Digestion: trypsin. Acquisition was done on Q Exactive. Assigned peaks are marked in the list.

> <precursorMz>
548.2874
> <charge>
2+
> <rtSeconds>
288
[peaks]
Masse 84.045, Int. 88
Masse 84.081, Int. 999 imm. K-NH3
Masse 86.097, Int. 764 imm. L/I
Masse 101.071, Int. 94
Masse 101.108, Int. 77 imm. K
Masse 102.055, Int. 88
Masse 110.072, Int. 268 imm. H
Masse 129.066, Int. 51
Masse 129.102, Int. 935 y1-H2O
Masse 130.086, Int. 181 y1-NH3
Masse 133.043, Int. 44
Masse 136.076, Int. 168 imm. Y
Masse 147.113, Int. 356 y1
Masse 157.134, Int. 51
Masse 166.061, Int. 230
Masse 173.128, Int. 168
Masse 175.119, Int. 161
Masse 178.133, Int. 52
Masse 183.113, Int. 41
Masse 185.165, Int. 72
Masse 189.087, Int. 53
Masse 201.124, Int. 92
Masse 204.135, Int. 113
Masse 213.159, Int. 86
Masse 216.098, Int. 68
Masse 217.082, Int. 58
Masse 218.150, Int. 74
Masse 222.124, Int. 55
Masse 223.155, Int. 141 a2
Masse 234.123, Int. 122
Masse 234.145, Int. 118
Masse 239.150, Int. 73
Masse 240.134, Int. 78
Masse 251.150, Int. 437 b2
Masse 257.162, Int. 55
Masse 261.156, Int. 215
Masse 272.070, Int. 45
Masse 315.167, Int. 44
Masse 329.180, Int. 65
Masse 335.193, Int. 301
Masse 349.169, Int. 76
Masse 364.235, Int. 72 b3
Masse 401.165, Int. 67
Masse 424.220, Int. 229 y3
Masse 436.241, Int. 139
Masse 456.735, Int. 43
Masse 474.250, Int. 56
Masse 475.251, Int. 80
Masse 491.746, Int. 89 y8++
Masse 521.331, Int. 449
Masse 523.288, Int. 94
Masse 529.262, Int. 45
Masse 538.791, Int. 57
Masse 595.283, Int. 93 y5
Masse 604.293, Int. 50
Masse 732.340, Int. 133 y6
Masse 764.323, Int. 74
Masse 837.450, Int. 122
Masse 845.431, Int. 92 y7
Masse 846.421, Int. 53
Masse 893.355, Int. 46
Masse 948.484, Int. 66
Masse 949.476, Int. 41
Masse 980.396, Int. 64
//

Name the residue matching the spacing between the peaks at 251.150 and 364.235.
Spacing 113.085 -> leucine or isoleucine (L/I), residue mass 113.084.

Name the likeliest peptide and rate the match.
{"IHLHGNNYK": "99%"}

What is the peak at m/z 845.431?
The signal at m/z 845.431 is annotated y7: the last 7 residues (LHGNNYK), charge 1+.

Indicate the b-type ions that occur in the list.
b2 and b3.